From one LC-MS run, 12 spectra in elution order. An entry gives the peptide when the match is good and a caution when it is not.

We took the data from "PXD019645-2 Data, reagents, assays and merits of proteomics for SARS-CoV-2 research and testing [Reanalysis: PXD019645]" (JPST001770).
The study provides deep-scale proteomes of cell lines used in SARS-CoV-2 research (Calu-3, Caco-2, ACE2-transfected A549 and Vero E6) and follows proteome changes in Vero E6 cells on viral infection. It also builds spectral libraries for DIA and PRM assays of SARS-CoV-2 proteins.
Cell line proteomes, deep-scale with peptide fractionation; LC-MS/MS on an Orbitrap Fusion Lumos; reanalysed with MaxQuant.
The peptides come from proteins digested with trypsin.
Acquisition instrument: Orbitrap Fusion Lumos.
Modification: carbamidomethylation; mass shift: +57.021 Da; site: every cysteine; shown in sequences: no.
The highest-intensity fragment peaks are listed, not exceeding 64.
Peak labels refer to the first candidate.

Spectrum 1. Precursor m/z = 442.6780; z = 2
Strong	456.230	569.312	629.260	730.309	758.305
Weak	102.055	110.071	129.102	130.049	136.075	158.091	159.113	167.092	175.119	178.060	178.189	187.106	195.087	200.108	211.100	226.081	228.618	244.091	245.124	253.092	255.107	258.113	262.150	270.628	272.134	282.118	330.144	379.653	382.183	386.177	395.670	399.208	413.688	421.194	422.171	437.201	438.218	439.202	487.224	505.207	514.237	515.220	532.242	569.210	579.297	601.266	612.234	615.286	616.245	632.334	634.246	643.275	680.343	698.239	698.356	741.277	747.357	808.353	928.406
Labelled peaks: 422.171 [y3 +CDK] | 569.210 [y4 +M[Oxidation]] | 698.239 [y5 +E] | 187.106 [b2 +SV] | 129.102 [y1-H2O] | 505.207 [y4-CH4SO] | 634.246 [y5-CH4SO] | 159.113 [a2] | 102.055 [imm(E)]
Candidate peptides:
* SVEM[Oxidation]CDK 0.90
Mods: oxidation on M4
Cleavages seen: 3 of 6
Another precursor seems to contribute: DRNENEIGHSR (3+, m/z 442.88): 175.119 [y1] | 262.150 [y2] | 272.134 [b2] | 386.177 [b3] | 399.208 [y3] | 456.230 [y4] | 515.220 [b4] | 569.312 [y5] | 629.260 [b5] | 698.356 [y6] | 758.305 [b6] | 928.406 [b8]

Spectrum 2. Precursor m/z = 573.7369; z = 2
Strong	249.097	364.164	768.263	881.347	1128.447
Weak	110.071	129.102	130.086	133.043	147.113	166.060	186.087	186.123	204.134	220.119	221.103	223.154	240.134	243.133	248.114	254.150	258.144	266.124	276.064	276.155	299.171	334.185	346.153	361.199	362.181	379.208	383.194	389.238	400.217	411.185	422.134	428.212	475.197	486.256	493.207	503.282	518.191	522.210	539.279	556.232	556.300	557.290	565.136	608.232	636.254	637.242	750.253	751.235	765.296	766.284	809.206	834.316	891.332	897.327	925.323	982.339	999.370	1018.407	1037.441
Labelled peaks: 147.113 [y1 +K] | 204.134 [y2 +G] | 364.164 [y3 +C] | 493.207 [y4 +E] | 608.232 [y5 +D] | 768.263 [y6 +C] | 881.347 [y7 +I] | 1018.407 [y8 +H] | 266.124 [b2 +QH] | 379.208 [b3 +I] | 129.102 [y1-H2O] | 130.086 [y1-NH3] | 186.123 [y2-H2O] | 346.153 [y3-H2O] | 475.197 [y4-H2O] | 750.253 [y6-H2O] | 751.235 [y6-NH3] | 248.114 [b2-H2O] | 249.097 [b2-NH3] | 361.199 [b3-H2O] | 362.181 [b3-NH3] | 522.210 [b4-NH3] | 636.254 [b5-H2O] | 637.242 [b5-NH3] | 765.296 [b6-H2O] | 766.284 [b6-NH3] | 925.323 [b7-H2O] | 276.064 [int CD] | 518.191 [int ICDE] | 565.136 [int CDEC] | 110.071 [imm(H)] | 133.043 [imm(C(cam))]
Candidate peptides:
* QHICDECGK 0.99
Mods: only the fixed ones
Cleavages seen: 8 of 8

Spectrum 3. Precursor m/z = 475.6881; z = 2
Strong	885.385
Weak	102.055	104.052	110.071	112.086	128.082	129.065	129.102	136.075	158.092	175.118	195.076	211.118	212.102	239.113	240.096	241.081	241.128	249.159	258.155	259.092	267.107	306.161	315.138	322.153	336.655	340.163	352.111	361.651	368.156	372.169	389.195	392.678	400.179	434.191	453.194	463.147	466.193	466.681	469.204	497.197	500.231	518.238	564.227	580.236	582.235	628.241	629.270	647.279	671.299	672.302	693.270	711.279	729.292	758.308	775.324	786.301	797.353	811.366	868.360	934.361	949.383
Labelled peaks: 175.118 [y1 +R] | 322.153 [y2 +M[Oxidation]] | 453.194 [y3 +M] | 582.235 [y4 +E] | 711.279 [y5 +E] | 240.096 [b2 +[Gln->pyro-Glu]-QQ] | 158.092 [y1-NH3] | 258.155 [y2-CH4SO] | 389.195 [y3-CH4SO] | 518.238 [y4-CH4SO] | 564.227 [y4-H2O] | 647.279 [y5-CH4SO] | 693.270 [y5-H2O] | 352.111 [b3-NH3] | 212.102 [a2] | 466.681 [precursor-H2O^2] | 102.055 [imm(E)] | 104.052 [imm(M)] | 112.086 [imm(R-NH3)]
Candidate peptides:
* [Gln->pyro-Glu]-QQEEMM[Oxidation]R 0.55
* [Gln->pyro-Glu]-QQEEM[Oxidation]MR 0.35

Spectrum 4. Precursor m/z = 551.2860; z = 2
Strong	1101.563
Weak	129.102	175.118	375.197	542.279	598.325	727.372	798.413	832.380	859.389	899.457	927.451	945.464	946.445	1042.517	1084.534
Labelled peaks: 175.118 [y1 +R] | 375.197 [y3 +AE] | 945.464 [y8] | 598.325 [b5] | 727.372 [b6 +E] | 798.413 [b7 +A] | 927.451 [b8 +E] | 899.457 [a8] | 542.279 [precursor-H2O^2] | 1101.563 [precursor]
Candidate peptides:
* RQAEIEAER 0.90
Mods: none
Cleavages seen: 5 of 8

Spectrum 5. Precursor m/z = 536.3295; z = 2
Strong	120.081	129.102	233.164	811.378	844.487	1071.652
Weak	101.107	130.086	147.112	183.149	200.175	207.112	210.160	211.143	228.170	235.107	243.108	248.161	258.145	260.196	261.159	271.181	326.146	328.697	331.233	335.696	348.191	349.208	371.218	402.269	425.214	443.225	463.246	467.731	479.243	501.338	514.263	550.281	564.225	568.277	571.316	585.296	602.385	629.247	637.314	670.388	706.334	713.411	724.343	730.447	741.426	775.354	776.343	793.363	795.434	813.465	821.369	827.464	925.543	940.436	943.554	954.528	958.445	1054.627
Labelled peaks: 147.112 [y1 +K] | 260.196 [y2 +L] | 331.233 [y3 +A] | 402.269 [y4 +A] | 501.338 [y5 +V] | 602.385 [y6 +T] | 730.447 [y7 +Q] | 844.487 [y8 +N] | 943.554 [y9 +V] | 228.170 [b2 +KV] | 571.316 [b5 +NQT] | 670.388 [b6 +V] | 335.696 [b6^2] | 741.426 [b7 +A] | 371.218 [b7^2] | 925.543 [b9 +AL] | 129.102 [y1-H2O] | 130.086 [y1-NH3] | 713.411 [y7-NH3] | 827.464 [y8-NH3] | 210.160 [b2-H2O] | 211.143 [b2-NH3] | 795.434 [b8-NH3] | 101.107 [a1] | 200.175 [a2] | 1071.652 [precursor] | 443.225 [int VNQT]
Candidate peptides:
* KVNQTVAALK 0.99
Mods: none
Cleavages seen: 9 of 9

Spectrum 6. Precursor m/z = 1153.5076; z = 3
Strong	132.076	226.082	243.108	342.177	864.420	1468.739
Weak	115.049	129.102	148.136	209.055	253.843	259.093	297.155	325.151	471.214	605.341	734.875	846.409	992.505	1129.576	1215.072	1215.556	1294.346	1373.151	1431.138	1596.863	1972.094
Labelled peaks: 864.420 [y8] | 992.505 [y9 +K] | 1129.576 [y10 +H] | 1468.739 [y13 +PEI] | 734.875 [y13^2] | 1596.863 [y14 +K] | 1215.072 [y22^2] | 243.108 [b2 +NQ] | 342.177 [b3 +V] | 471.214 [b4 +E] | 129.102 [y1-H2O] | 846.409 [y8-H2O] | 226.082 [b2-NH3] | 325.151 [b3-NH3] | 259.093 [int EE] | 605.341 [int PEIHK]
Candidate peptides:
* NQVEEDAEDSGEADDEEKPEIHKPGQNSFSK 0.90
Mods: none
Cleavages seen: 9 of 30

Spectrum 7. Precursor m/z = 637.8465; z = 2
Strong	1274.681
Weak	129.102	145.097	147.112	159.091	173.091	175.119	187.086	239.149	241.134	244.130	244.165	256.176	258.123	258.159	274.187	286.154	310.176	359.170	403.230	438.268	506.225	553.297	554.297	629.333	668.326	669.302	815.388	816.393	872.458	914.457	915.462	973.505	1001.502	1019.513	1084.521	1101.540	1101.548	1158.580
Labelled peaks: 175.119 [y1 +R] | 274.187 [y2 +V] | 403.230 [y3 +E] | 1019.513 [y9] | 256.176 [b2 +VR] | 872.458 [b8] | 1001.502 [b9 +E] | 1158.580 [y10-NH3] | 239.149 [b2-NH3] | 973.505 [a9] | 629.333 [precursor-NH3^2] | 1274.681 [precursor]
Candidate peptides:
* VRPGSLFDEVR 0.90
Mods: none
Cleavages seen: 4 of 10

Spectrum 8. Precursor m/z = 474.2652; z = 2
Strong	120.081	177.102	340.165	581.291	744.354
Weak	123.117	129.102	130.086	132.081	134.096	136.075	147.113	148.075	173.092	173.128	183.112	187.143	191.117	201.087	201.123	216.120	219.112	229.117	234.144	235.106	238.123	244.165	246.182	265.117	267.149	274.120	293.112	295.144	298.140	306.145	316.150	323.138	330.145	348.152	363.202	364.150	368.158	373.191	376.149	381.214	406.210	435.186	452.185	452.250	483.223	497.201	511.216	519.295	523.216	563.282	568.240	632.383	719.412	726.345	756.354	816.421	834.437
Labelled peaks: 147.113 [y1 +K] | 246.182 [y2 +V] | 406.210 [y3 +C] | 519.295 [y4 +I] | 632.383 [y5 +I] | 719.412 [y6 +S] | 834.437 [y7 +D] | 229.117 [b2 +LD] | 316.150 [b3 +S] | 129.102 [y1-H2O] | 130.086 [y1-NH3] | 816.421 [y7-H2O] | 298.140 [b3-H2O] | 201.123 [a2]
Candidate peptides:
* LDSIICVK 0.90
Mods: only the fixed ones
Cleavages seen: 7 of 7

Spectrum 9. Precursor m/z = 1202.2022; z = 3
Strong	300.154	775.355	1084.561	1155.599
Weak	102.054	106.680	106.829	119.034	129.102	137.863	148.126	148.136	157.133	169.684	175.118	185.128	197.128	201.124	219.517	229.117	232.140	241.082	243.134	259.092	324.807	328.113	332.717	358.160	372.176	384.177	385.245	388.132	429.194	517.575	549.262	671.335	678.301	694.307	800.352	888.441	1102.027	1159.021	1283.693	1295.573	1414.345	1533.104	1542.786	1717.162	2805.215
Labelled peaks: 175.118 [y1 +R] | 232.140 [y2 +G] | 549.262 [y5 +STE] | 678.301 [y6 +E] | 775.355 [y7 +P] | 888.441 [y8 +L] | 1084.561 [y10 +PV] | 1155.599 [y11 +A] | 1283.693 [y12 +K] | 2805.215 [y25] | 185.128 [b2 +LA] | 300.154 [b3 +D] | 157.133 [a2] | 197.128 [int PV] | 201.124 [int DL-CO] | 229.117 [int DL] | 241.082 [int EE-H2O] | 243.134 [int LE] | 259.092 [int EE] | 358.160 [int DLE] | 372.176 [int LEE] | 388.132 [int EEE] | 429.194 [int ADLE] | 102.054 [imm(E)]
Candidate peptides:
* LADLEEESESWDNSEAEEEEKAPVLPESTEGR 0.90
Mods: none
Cleavages seen: 12 of 31

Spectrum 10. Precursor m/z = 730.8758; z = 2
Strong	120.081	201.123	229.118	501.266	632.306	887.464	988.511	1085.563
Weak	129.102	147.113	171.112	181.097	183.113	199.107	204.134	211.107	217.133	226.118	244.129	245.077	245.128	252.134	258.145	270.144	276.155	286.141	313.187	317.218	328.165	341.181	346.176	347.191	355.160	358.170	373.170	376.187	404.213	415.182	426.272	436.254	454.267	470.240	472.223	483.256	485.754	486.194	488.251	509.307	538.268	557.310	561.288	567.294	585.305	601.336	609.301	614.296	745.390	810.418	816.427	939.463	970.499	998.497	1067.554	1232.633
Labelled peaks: 147.113 [y1 +K] | 276.155 [y2 +E] | 347.191 [y3 +A] | 404.213 [y4 +G] | 501.266 [y5 +P] | 632.306 [y6 +M] | 745.390 [y7 +L] | 816.427 [y8 +A] | 887.464 [y9 +A] | 988.511 [y10 +T] | 1085.563 [y11 +P] | 1232.633 [y12 +F] | 229.118 [b2 +EV] | 376.187 [b3 +F] | 129.102 [y1-H2O] | 258.145 [y2-H2O] | 483.256 [y5-H2O] | 614.296 [y6-H2O] | 970.499 [y10-H2O] | 485.754 [y10-H2O^2] | 1067.554 [y11-H2O] | 211.107 [b2-H2O] | 201.123 [a2] | 171.112 [int PT-CO] | 181.097 [int PT-H2O] | 199.107 [int PT] | 217.133 [int FP-CO] | 226.118 [int PGA] | 244.129 [int TAA] | 245.128 [int FP] | 252.134 [int PTA-H2O] | 270.144 [int PTA] | 328.165 [int FPT-H2O] | 341.181 [int PTAA] | 346.176 [int FPT] | 355.160 [int PGAE] | 454.267 [int PTAAL] | 585.305 [int PTAALM] | 120.081 [imm(F)]
Candidate peptides:
* EVFPTAALMPGAEK 0.99
Mods: none
Cleavages seen: 12 of 13

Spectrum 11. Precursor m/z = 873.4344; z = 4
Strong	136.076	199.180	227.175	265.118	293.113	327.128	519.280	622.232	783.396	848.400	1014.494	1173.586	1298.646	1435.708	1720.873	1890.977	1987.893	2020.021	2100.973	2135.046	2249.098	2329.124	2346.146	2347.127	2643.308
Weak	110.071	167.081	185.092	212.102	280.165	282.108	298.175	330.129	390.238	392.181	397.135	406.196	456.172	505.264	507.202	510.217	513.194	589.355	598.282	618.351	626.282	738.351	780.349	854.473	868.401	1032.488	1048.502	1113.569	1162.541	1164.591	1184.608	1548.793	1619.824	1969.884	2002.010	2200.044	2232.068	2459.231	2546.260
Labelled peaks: 589.355 [y5] | 854.473 [y8 +AGH] | 1014.494 [y9 +C] | 1113.569 [y10 +V] | 1184.608 [y11 +A] | 1298.646 [y12 +N] | 1435.708 [y13 +H] | 1548.793 [y14 +L] | 1619.824 [y15 +A] | 1720.873 [y16 +T] | 1890.977 [y18 +GI] | 2020.021 [y19 +E] | 2135.046 [y20 +D] | 2249.098 [y21 +N] | 2346.146 [y22 +P] | 1173.586 [y22^2] | 2459.231 [y23 +L] | 2546.260 [y24 +S] | 2643.308 [y25 +P] | 227.175 [b2 +II] | 390.238 [b3 +Y] | 519.280 [b4 +E] | 618.351 [b5 +V] | 848.400 [b7 +DD] | 1032.488 [b9 +PS] | 2002.010 [y19-H2O] | 2232.068 [y21-NH3] | 2329.124 [y22-NH3] | 199.180 [a2] | 167.081 [int PS-H2O] | 185.092 [int PS] | 212.102 [int PN] | 265.118 [int YE-CO] | 280.165 [int PSL-H2O] | 293.113 [int YE] | 298.175 [int PSL] | 327.128 [int PND] | 330.129 [int VDD] | 392.181 [int YEV] | 406.196 [int IYE] | 456.172 [int PNDE] | 505.264 [int IYEV] | 513.194 [int PNDEG] | 110.071 [imm(H)] | 136.076 [imm(Y)]
Candidate peptides:
* IIYEVDDPSLPNDEGITALHNAVCAGHTEIVK 0.99
Mods: only the fixed ones
Cleavages seen: 22 of 31

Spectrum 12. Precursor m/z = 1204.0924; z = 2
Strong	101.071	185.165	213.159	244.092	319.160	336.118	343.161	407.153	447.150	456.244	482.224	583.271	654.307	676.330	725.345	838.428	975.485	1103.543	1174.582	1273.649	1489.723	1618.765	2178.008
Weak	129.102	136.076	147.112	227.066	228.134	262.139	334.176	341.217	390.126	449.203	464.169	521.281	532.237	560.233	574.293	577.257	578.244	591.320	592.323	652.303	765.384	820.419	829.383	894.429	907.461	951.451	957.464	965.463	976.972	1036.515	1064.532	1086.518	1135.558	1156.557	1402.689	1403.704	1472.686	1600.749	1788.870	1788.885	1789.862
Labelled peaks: 147.112 [y1 +K] | 262.139 [y2 +D] | 319.160 [y3 +G] | 482.224 [y4 +Y] | 583.271 [y5 +T] | 654.307 [y6 +A] | 725.345 [y7 +A] | 838.428 [y8 +L] | 975.485 [y9 +H] | 1103.543 [y10 +Q] | 1174.582 [y11 +A] | 1273.649 [y12 +V] | 1402.689 [y13 +E] | 1489.723 [y14 +S] | 1618.765 [y15 +E] | 1788.870 [y17 +GL] | 213.159 [b2 +LV] | 341.217 [b3 +Q] | 456.244 [b4 +D] | 676.330 [b6 +YG] | 129.102 [y1-H2O] | 820.419 [y8-H2O] | 1086.518 [y10-NH3] | 1472.686 [y14-NH3] | 1600.749 [y15-H2O] | 2178.008 [y20-NH3] | 185.165 [a2] | 228.134 [int VQ] | 244.092 [int QD] | 334.176 [int YGL] | 336.118 [int DYG] | 343.161 [int VQD] | 407.153 [int QDY] | 449.203 [int DYGL] | 101.071 [imm(Q)] | 136.076 [imm(Y)] | 1403.704 [y13 iso1] | 1789.862 [y17 iso1]
Candidate peptides:
* LVQDYGLESEVAQHLAATYGDK 0.99
Mods: none
Cleavages seen: 20 of 21